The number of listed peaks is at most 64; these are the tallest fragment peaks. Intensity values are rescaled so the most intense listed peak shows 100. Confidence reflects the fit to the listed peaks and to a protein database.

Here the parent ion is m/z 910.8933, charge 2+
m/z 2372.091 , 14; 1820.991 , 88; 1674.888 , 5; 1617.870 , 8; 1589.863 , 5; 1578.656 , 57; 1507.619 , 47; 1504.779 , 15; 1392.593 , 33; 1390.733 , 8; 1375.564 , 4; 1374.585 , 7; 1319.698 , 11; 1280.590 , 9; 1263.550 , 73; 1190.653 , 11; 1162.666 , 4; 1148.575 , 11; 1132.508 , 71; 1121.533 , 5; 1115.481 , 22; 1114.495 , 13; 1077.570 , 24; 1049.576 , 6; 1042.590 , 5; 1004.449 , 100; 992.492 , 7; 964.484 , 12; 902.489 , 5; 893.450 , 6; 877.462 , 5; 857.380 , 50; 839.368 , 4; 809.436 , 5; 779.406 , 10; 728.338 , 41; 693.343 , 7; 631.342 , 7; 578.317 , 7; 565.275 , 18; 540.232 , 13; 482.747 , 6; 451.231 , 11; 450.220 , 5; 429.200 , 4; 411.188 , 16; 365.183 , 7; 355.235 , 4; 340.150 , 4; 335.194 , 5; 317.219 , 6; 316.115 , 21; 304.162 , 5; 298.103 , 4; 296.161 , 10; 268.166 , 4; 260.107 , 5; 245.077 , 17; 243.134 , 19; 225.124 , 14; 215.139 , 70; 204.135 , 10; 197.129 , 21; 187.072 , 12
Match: EIADEMQFEYNFER (firm, 99%)
Modified residues: none
Monoisotopic mass: 1819.7723 Da
Explained intensity: 67%
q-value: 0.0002
Order not shown by the fragments: E1-I2, E13-R14
Matched peaks: 187.072 = internal-AD, 215.139 = a2, 225.124 = b2-H2O, 243.134 = b2, 245.077 = internal-DE, 260.107 = internal-MQ, 296.161 = b3-H2O, 298.103 = internal-ADE-H2O, 304.162 = y2, 316.115 = internal-ADE, 411.188 = b4-H2O, 429.200 = b4, 451.231 = y3, 540.232 = b5-H2O, 565.275 = y4, 728.338 = y5, 839.368 = y6-H2O, 857.380 = y6, 1004.449 = y7, 1114.495 = y8-H2O, 1115.481 = y8-NH3, 1132.508 = y8, 1263.550 = y9, 1374.585 = y10-H2O, 1375.564 = y10-NH3, 1392.593 = y10, 1507.619 = y11, 1578.656 = y12

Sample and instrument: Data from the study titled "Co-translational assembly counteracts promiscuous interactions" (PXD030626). Sample organism: Saccharomyces cerevisiae. Recorded for this sample: material: affinity pull-down eluate. Digested with trypsin. The data come from Orbitrap Fusion Lumos. Peaks come from MaxQuant's processed lists, in which most multiply charged fragments are given as 1+.